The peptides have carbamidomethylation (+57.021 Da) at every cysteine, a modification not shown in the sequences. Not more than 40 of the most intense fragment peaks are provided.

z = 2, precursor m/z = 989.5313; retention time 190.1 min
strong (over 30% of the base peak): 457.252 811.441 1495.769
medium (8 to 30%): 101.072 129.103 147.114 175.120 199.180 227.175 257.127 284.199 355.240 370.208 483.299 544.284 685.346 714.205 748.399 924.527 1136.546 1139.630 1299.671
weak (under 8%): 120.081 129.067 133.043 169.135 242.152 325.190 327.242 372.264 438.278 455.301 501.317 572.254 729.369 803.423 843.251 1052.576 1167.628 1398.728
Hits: {"IIGAQPVCSQLPGLSPGQR": "confident"}
Backbone bonds with an ion: 13 of 18 | From protein: Protein Wnt-5b (WNT5B, Q9H1J7) | Residues: 41-59
Peaks accounted for:
Q immonium: 101.07
GA internal: 129.07
C(cam) immonium: 133.04
y1: 175.12
a2: 199.18
b2: 227.18
QL internal: 242.15
GAQ internal: 257.13
b3: 284.20
QPV internal: 325.19
a4: 327.24
b4: 355.24
IGAQ internal: 370.21
a5: 455.30
y4: 457.25
b5: 483.30
y5: 544.28
PVCSQ internal: 572.25
y14 2+: 748.40
y15-H2O 2+: 803.42
y8: 811.44
y9: 924.53
y10: 1052.58
y11: 1139.63
b11: 1167.63
y12: 1299.67
y13: 1398.73
y14: 1495.77

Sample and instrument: In terms of species, the sample is from Homo sapiens. Tandem mass spectra were obtained by HCD.